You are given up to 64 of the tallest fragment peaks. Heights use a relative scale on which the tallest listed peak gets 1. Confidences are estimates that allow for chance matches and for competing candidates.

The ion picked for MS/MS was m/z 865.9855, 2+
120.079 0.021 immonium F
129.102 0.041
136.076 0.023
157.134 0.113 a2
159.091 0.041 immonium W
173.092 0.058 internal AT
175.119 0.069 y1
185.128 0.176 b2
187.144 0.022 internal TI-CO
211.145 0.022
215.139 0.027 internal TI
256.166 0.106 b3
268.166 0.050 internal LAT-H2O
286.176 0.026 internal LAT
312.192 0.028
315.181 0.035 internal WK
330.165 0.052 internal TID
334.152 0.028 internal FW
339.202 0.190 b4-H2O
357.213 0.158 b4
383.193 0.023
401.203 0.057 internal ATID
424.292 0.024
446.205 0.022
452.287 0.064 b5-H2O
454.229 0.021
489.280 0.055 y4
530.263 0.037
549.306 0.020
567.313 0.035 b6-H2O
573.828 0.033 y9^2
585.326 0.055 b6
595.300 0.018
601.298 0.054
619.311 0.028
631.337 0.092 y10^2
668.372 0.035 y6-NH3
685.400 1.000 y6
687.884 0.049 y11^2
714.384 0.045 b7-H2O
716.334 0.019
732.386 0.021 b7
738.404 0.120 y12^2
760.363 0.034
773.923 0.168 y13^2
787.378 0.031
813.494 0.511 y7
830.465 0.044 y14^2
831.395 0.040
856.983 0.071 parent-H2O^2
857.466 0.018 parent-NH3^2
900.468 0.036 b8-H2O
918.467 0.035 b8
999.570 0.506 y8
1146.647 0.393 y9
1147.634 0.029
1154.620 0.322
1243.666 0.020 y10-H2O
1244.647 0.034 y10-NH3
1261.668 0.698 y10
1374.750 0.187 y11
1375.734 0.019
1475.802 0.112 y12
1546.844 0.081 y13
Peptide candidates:
1. ALATIDFWKPVSNIR, 99%
Modified residues: none
Calculated mass: 1729.9515 Da
Error: +2.8 ppm
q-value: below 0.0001
From protein: Transketolase (SMACR_04018, A0A8S8ZPE7)
Neutral mass: 1729.956 Da
Residues the ladder does not order: P10-V11, S12-I14

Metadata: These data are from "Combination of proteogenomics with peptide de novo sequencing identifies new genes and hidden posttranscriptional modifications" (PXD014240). The biological material was derived from Sordaria macrospora. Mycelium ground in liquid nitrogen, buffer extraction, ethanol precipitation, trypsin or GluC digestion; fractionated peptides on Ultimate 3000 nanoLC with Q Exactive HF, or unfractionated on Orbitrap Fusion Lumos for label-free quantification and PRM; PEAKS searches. Recorded for this sample: strain: R19027 (wild type); genotype: wild type; genome: PRJNA391581; material: mycelium; time: 7 days; medium: BMM liquid medium; method: trypsin digestion, pH 8. The sample was digested using trypsin.